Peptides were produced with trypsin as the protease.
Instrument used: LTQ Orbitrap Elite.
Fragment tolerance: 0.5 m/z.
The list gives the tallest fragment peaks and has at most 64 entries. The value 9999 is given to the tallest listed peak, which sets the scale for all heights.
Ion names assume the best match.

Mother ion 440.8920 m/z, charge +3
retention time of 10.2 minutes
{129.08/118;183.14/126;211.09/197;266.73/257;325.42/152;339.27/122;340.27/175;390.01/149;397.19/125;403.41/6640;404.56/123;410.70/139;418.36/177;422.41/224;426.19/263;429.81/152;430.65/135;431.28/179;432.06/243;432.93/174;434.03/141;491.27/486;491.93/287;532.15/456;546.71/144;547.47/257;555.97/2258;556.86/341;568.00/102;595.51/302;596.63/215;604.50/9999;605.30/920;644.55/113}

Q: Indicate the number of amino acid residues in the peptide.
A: The peptide is 11 residues long.

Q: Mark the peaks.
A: 532.15: y4, 266.73: y4^2, 491.27: y8^2, 555.97: y9^2 +E, 604.50: y10^2 +P, 403.41: y10^3

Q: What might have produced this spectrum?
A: LPESSFKPQC[+57.0215]K
Probability correct: 0.99

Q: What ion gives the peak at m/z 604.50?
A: m/z 604.50 is due to y10^2, that is, the last 10 residues (PESSFKPQCK), charge 2+.

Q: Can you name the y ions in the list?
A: y4, y8, y9 and y10.